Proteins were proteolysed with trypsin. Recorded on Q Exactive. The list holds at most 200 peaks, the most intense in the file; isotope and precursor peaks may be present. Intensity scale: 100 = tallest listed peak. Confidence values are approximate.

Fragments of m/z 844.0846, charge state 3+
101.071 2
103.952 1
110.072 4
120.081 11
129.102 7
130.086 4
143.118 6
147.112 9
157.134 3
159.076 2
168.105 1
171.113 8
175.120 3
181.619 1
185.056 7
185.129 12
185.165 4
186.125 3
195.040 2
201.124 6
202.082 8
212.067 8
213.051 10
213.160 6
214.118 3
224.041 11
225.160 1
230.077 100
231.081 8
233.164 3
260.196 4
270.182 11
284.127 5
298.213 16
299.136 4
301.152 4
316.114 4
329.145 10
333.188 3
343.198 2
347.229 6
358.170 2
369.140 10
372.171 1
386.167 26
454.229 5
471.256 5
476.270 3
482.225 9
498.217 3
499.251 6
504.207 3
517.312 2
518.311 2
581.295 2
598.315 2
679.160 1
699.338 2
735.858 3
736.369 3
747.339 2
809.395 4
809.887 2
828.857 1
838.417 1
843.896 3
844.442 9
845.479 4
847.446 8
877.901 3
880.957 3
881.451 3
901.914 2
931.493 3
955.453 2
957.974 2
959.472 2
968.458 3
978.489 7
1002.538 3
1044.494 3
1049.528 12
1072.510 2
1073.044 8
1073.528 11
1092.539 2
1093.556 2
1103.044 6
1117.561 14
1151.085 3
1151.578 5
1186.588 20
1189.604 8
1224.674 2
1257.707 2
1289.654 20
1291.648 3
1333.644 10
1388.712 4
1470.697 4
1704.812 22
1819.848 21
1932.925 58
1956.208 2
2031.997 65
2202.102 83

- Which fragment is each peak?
  imm H (110.07); imm F (120.08); y1-H2O (129.10); y1-NH3 (130.09); internal GL-CO (143.12); y1 (147.11); internal GL (171.11); internal LV-CO (185.17); internal NV-CO (186.13); internal SL (201.12); a2 (202.08); b2-H2O (212.07); b2-NH3 (213.05); internal LV (213.16); internal NV (214.12); b2 (230.08); b2 isotope (231.08); y2 (260.20); internal VGL (270.18); a3 (301.15); b3 (329.15); y6-H2O^2 (343.20); y3 (347.23); a4 (358.17); b4-NH3 (369.14); b4 (386.17); a5 (471.26); y4 (476.27); b5-NH3 (482.23); b5 (499.25); b6-NH3 (581.30); b6 (598.32); y13^2 (735.86); y14^2 (809.40); precursor-NH3^3 (838.42); y8 (847.45); y16-NH3^2 (901.91); y9 (978.49); y10 (1049.53); y19^2 (1073.04); y20-H2O^2 (1092.54); y21^2 (1151.09); y21^2 isotope (1151.58); y11 (1186.59); y12 (1333.64); y13 (1470.70); y15 (1704.81); y16 (1819.85); y17 (1932.93); y18 (2032.00); y20 (2202.10)

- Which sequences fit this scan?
  DNVGLVLDSFHFHAMGSNIESLK
ID confidence: 0.98

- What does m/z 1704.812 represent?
  Peak m/z 1704.812 -> y15: the last 15 residues (SFHFHAMGSNIESLK), charge 1+.

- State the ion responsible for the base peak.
  m/z 230.077: b2, the first 2 residues (DN), charge 1+.

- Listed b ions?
  b2, b3, b4, b5 and b6.

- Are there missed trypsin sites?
  None.